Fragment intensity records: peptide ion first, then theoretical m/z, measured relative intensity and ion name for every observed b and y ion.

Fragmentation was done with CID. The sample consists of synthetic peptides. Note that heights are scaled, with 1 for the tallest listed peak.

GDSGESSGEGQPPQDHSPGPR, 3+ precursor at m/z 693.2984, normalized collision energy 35
257.14 (0.002) y5^2
260.09 (0.013) b3
272.17 (0.004) y2
317.11 (0.008) b4
325.67 (0.007) y6^2
329.19 (0.005) y3
383.19 (0.036) y7^2
426.25 (0.028) y4
446.15 (0.058) b5
447.21 (0.015) y8^2
495.74 (0.031) y9^2
513.28 (0.024) y5
533.18 (0.039) b6
544.27 (1.000) y10^2
608.30 (0.018) y11^2
620.22 (0.056) b7
636.81 (0.157) y12^2
650.34 (0.064) y6
677.24 (0.027) b8
701.33 (0.018) y13^2
729.84 (0.343) y14^2
765.36 (0.031) y7
773.36 (0.263) y15^2
783.31 (0.009) b16^2
806.28 (0.047) b9
816.87 (0.524) y16^2
826.82 (0.014) b17^2
863.30 (0.015) b10
881.39 (0.065) y17^2
893.42 (0.001) y8
903.86 (0.001) b19^2
909.90 (0.089) y18^2
952.39 (0.007) b20^2
953.42 (0.053) y19^2
990.48 (0.008) y9
991.36 (0.168) b11
1010.93 (0.002) y20^2
1087.53 (0.026) y10
1088.41 (0.026) b12
1185.47 (0.001) b13
1272.61 (0.001) y12
1313.52 (0.009) b14
1428.55 (0.001) b15

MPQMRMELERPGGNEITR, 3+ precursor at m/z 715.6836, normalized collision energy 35
229.10 (0.007) b2
276.17 (0.014) y2
345.18 (0.005) y6^2
357.16 (0.036) b3
373.69 (0.005) y7^2
388.17 (0.008) b6^2
389.25 (0.156) y3
422.22 (0.080) y8^2
452.70 (0.010) b7^2
488.20 (0.016) b4
509.24 (0.014) b8^2
518.29 (0.025) y4
564.79 (0.054) y10^2
573.76 (0.017) b9^2
621.33 (0.551) y11^2
632.34 (0.029) y5
644.30 (0.090) b5
651.81 (0.283) b10^2
685.85 (0.084) y12^2
689.36 (0.146) y6
700.34 (0.014) b11^2
746.38 (0.122) y7
751.38 (0.246) y13^2
757.36 (0.032) b13^2
775.34 (0.032) b6
814.38 (0.152) b14^2
829.43 (0.025) y14^2
843.43 (1.000) y8
878.90 (0.965) b15^2
894.95 (0.035) y15^2
904.38 (0.291) b7
935.44 (0.227) b16^2
958.98 (0.017) y16^2
985.97 (0.334) b17^2
999.53 (0.239) y9
1007.50 (0.024) y17^2
1017.47 (0.047) b8
1128.58 (0.020) y10
1146.51 (0.193) b9
1241.66 (0.002) y11
1302.61 (0.007) b10
1370.70 (0.001) y12
1399.66 (0.001) b11
1501.74 (0.001) y13
1513.71 (0.001) b13

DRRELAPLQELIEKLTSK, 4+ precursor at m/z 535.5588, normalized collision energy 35
168.10 (0.003) y3^2
186.43 (0.003) b4^3
214.62 (0.014) b3^2
224.13 (0.011) b5^3
224.64 (0.011) y4^2
234.14 (0.043) y2
272.14 (0.013) b2
273.50 (0.008) y7^3
279.14 (0.045) b4^2
280.16 (0.024) b7^3
288.69 (0.035) y5^2
311.20 (0.015) y8^3
335.19 (0.096) y3
335.69 (0.096) b5^2
353.21 (0.050) y6^2
354.21 (0.023) y9^3
371.20 (0.187) b6^2
403.55 (0.087) b10^3
409.75 (0.083) y7^2
419.73 (0.089) b7^2
428.24 (0.031) b3
434.59 (0.073) y11^3
441.25 (0.038) b11^3
448.28 (0.167) y4
466.94 (0.352) y12^3
476.27 (0.399) b8^2
478.94 (0.073) b12^3
490.62 (0.051) y13^3
521.95 (0.194) b13^3
530.82 (0.001) y9^2
557.28 (0.021) b4
564.65 (0.032) b14^3
571.33 (0.041) y15^3
576.37 (0.166) y5
594.85 (0.081) y10^2
602.35 (0.100) b15^3
623.37 (0.047) y16^3
636.03 (0.103) b16^3
651.39 (0.090) y11^2
661.36 (1.000) b11^2
665.04 (0.100) b17^3
670.36 (0.047) b5
675.40 (0.030) y17^3
699.91 (0.098) y12^2
705.41 (0.421) y6
717.91 (0.379) b12^2
735.43 (0.023) y13^2
741.40 (0.016) b6
782.43 (0.350) b13^2
791.97 (0.071) y14^2
818.50 (0.333) y7
838.45 (0.016) b7
846.48 (0.076) b14^2
856.50 (0.018) y15^2
903.02 (0.010) b15^2
931.58 (0.059) y8
934.55 (0.008) y16^2
951.54 (0.004) b8
953.54 (0.005) b16^2
997.06 (0.001) b17^2
1060.62 (0.037) y9
1079.60 (0.001) b9
1188.68 (0.004) y10
1301.77 (0.001) y11
1321.72 (0.001) b11
1398.82 (0.001) y12
1434.81 (0.001) b12

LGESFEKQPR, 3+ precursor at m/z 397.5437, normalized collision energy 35
171.11 (0.103) b2
175.12 (0.009) y1
200.62 (0.005) y3^2
264.67 (0.025) y4^2
272.17 (0.050) y2
300.16 (0.019) b3
329.19 (0.010) y5^2
387.19 (0.010) b4
400.23 (0.006) y3
402.72 (0.014) y6^2
446.24 (0.294) y7^2
460.23 (0.010) b8^2
510.76 (1.000) y8^2
528.33 (0.026) y4
534.26 (0.005) b5
657.37 (0.007) y5
663.30 (0.006) b6
791.39 (0.006) b7
804.44 (0.002) y6
891.47 (0.002) y7
919.45 (0.001) b8

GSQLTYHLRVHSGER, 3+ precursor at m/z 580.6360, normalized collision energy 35
175.12 (0.017) y1
181.10 (0.003) y3^2
224.61 (0.004) y4^2
273.12 (0.059) b3
293.14 (0.010) y5^2
304.16 (0.004) y2
361.18 (0.011) y3
386.20 (0.037) b4
394.19 (0.005) b7^2
420.73 (0.094) y7^2
448.22 (0.053) y4
477.27 (0.140) y8^2
487.25 (0.032) b5
528.78 (0.084) b9^2
545.80 (0.294) y9^2
585.27 (0.009) y5
627.33 (0.427) y10^2
646.85 (0.052) b11^2
650.31 (0.015) b6
677.85 (1.000) y11^2
684.34 (0.038) y6
690.36 (0.014) b12^2
718.87 (0.009) b13^2
734.39 (0.792) y12^2
783.39 (0.087) b14^2
787.37 (0.037) b7
798.42 (0.179) y13^2
840.44 (0.004) y7
900.46 (0.030) b8
953.53 (0.001) y8
1056.56 (0.002) b9
1155.63 (0.004) b10

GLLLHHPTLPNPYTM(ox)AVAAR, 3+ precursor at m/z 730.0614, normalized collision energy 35
244.15 (0.001) y5^2
246.16 (0.016) y2
267.67 (0.002) b5^2
284.20 (0.041) b3
317.19 (0.080) y3
336.20 (0.003) b6^2
368.19 (0.018) y7^2
397.28 (0.019) b4
416.26 (0.074) y4
435.25 (0.037) b8^2
449.73 (0.011) y8^2
487.30 (0.094) y5
491.80 (0.130) b9^2
498.25 (0.744) y9^2
534.34 (0.052) b5
540.32 (0.059) b10^2
555.27 (0.034) y10^2
597.34 (0.486) b11^2
603.80 (0.857) y11^2
634.33 (0.153) y6
645.87 (0.207) b12^2
660.34 (0.195) y12^2
671.40 (0.521) b6
735.38 (0.191) y7
759.39 (0.163) y14^2
777.92 (0.091) b14^2
827.92 (0.108) y15^2
851.44 (0.086) b15^2
869.50 (0.094) b8
886.96 (0.170) b16^2
896.45 (0.229) y16^2
898.45 (0.145) y8
936.50 (0.164) b17^2
952.99 (0.134) y17^2
972.01 (0.081) b18^2
982.58 (1.000) b9
995.50 (0.715) y9
1007.53 (0.070) b19^2
1009.54 (0.058) y18^2
1079.64 (0.002) b10
1109.54 (0.074) y10
1193.68 (0.349) b11
1206.59 (0.139) y11
1319.68 (0.009) y12
1420.73 (0.002) y13
1453.80 (0.012) b13
1517.78 (0.010) y14
1554.84 (0.002) b14

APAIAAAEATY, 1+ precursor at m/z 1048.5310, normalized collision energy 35
353.22 (0.056) b4
354.17 (0.007) y3
424.26 (0.128) b5
483.21 (0.006) y4
495.29 (0.250) b6
554.25 (0.014) y5
566.33 (0.254) b7
625.28 (0.039) y6
695.37 (0.870) b8
696.32 (0.088) y7
766.41 (1.000) b9
809.40 (0.041) y8
867.46 (0.694) b10
880.44 (0.008) y9
977.49 (0.006) y10

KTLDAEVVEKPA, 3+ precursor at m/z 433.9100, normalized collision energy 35
158.10 (0.001) y3^2
172.12 (0.003) b3^2
187.11 (0.114) y2
222.63 (0.011) y4^2
230.15 (0.006) b2
265.15 (0.004) b5^2
272.16 (0.617) y5^2
315.20 (0.122) y3
321.69 (0.362) y6^2
329.67 (0.133) b6^2
343.23 (0.030) b3
379.21 (0.383) b7^2
386.22 (0.026) y7^2
421.73 (0.037) y8^2
444.25 (0.769) y4
458.26 (0.034) b4
479.25 (0.011) y9^2
529.30 (0.096) b5
535.79 (0.007) y10^2
543.31 (1.000) y5
557.31 (0.204) b10^2
586.31 (0.019) y11^2
642.38 (0.156) y6
658.34 (0.795) b6
757.41 (0.552) b7
771.42 (0.003) y7
842.46 (0.001) y8
856.48 (0.025) b8
957.49 (0.001) y9
985.52 (0.033) b9
1113.61 (0.001) b10

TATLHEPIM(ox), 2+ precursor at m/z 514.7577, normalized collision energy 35
166.05 (0.323) y1
173.09 (0.080) b2
274.14 (0.031) b3
279.14 (0.048) y2
327.17 (0.001) b6^2
375.69 (0.004) b7^2
376.19 (0.167) y3
387.22 (0.010) b4
428.72 (0.308) y7^2
432.23 (0.025) b8^2
464.23 (0.038) y8^2
524.28 (0.061) b5
642.29 (0.082) y5
653.33 (0.168) b6
750.38 (0.040) b7
755.38 (0.088) y6
856.42 (0.378) y7
863.46 (1.000) b8
927.46 (0.008) y8

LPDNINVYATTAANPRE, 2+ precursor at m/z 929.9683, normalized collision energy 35
304.16 (0.003) y2
326.17 (0.012) b3
401.21 (0.171) y3
430.22 (0.001) y8^2
440.21 (0.103) b4
515.26 (0.147) y4
547.27 (0.002) y10^2
553.30 (0.088) b5
586.29 (0.164) y5
657.33 (0.179) y6
667.34 (0.050) b6
710.36 (0.003) y13^2
758.38 (0.230) y7
766.41 (0.136) b7
767.39 (0.038) y14^2
856.44 (0.096) b16^2
859.43 (0.319) y8
873.43 (0.124) y16^2
930.46 (0.003) y9
1000.51 (0.044) b9
1093.53 (1.000) y10
1101.56 (0.027) b10
1192.60 (0.212) y11
1202.61 (0.020) b11
1273.64 (0.030) b12
1306.64 (0.524) y12
1344.68 (0.046) b13
1419.72 (0.055) y13
1458.72 (0.090) b14
1533.77 (0.036) y14
1555.78 (0.002) b15
1648.79 (0.031) y15
1745.85 (0.002) y16

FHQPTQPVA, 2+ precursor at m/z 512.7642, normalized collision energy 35
189.12 (0.011) y2
285.13 (0.032) b2
286.18 (0.374) y3
306.15 (0.001) b5^2
370.18 (0.007) b6^2
413.19 (0.058) b3
414.23 (0.038) y4
418.71 (0.113) b7^2
468.24 (1.000) b8^2
611.29 (0.031) b5
612.34 (0.048) y6
739.35 (0.605) b6
740.39 (0.219) y7
836.40 (0.013) b7
877.45 (0.002) y8
935.47 (0.006) b8

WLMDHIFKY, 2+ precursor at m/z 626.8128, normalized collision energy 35
182.08 (0.033) y1
300.17 (0.342) b2
310.18 (0.220) y2
342.15 (0.002) b5^2
354.20 (0.009) y5^2
411.71 (0.008) y6^2
431.21 (0.027) b3
457.24 (0.249) y3
472.23 (0.008) b7^2
477.23 (0.074) y7^2
533.77 (0.102) y8^2
536.28 (0.879) b8^2
546.24 (0.146) b4
570.33 (0.111) y4
683.30 (0.117) b5
707.39 (0.226) y5
796.38 (0.389) b6
822.41 (0.231) y6
943.45 (0.833) b7
953.45 (1.000) y7
1066.54 (0.112) y8
1071.54 (0.109) b8

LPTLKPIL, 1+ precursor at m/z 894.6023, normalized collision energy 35
312.19 (0.172) b3
342.24 (0.030) y3
425.28 (0.349) b4
470.33 (0.082) y4
553.37 (1.000) b5
583.42 (0.062) y5
650.42 (0.047) b6
684.47 (0.040) y6
763.51 (0.353) b7
781.52 (0.034) y7

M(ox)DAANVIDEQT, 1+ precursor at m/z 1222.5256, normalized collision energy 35
405.14 (0.006) b4
492.19 (0.005) y4
519.19 (0.045) b5
605.28 (0.056) y5
618.26 (0.291) b6
704.35 (0.036) y6
731.34 (0.332) b7
818.39 (0.066) y7
846.37 (0.347) b8
889.43 (0.073) y8
960.46 (0.052) y9
975.41 (0.497) b9
1075.49 (0.022) y10
1103.47 (1.000) b10